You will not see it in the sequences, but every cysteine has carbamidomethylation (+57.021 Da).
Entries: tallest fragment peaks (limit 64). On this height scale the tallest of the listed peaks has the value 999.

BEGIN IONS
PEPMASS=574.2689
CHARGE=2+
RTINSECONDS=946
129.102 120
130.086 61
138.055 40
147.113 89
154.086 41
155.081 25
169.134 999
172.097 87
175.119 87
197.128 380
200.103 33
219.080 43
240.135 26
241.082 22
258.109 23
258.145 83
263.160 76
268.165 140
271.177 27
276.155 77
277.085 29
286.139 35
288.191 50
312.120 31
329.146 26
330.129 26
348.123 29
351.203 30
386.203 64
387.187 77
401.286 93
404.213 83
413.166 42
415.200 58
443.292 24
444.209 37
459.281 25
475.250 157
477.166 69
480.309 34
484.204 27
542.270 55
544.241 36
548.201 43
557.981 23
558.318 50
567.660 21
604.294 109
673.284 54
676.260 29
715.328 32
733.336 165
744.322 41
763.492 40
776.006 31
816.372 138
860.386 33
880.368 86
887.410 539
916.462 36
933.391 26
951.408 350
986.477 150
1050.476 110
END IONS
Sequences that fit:
- PVAM[Oxidation]EEAQEK | near certain
Modified residues: oxidation on M4; Monoisotopic mass: 1146.5227 Da; Protein: S-arrestin (SAG, P10523); Organism: Homo sapiens; Neutral mass: 1146.523 Da; Order not shown by the fragments: none
Identified fragments:
m/z 169.134: a2
m/z 887.410: y8-CH4SO
m/z 197.128: b2
m/z 951.408: y8
m/z 733.336: y6
m/z 475.250: y4
m/z 986.477: y9-CH4SO
m/z 268.165: b3
m/z 816.372: y7-CH4SO
m/z 129.102: y1-H2O
m/z 1050.476: y9
m/z 604.294: y5
m/z 147.113: y1
m/z 880.368: y7
m/z 258.145: y2-H2O
m/z 404.213: y3
m/z 276.155: y2
m/z 387.187: y3-NH3
m/z 477.166: internal-AM[Oxidation]EE
m/z 386.203: y3-H2O
m/z 130.086: y1-NH3
m/z 415.200: b4
m/z 542.270: precursor-CH4SO²⁺
m/z 673.284: b6
m/z 219.080: internal-AM[Oxidation]
m/z 744.322: b7
m/z 544.241: b5
m/z 200.103: internal-AQ
m/z 715.328: y6-H2O
m/z 312.120: internal-EEA-H2O
m/z 351.203: b4-CH4SO
m/z 277.085: internal-M[Oxidation]E
m/z 348.123: internal-AM[Oxidation]E
m/z 329.146: internal-EAQ
m/z 330.129: internal-EEA
m/z 933.391: y8-H2O
m/z 258.109: internal-QE

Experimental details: Taxon: Homo sapiens. Sample conditions: clinical group: histologically normal; time: adult; material: retina; extract: basic reversed-phase peptide fractionation; method: basic reversed-phase fractionation, LTQ Orbitrap Elite; fraction: 18. The sample was digested using trypsin. The technique used to fragment the peptides was HCD.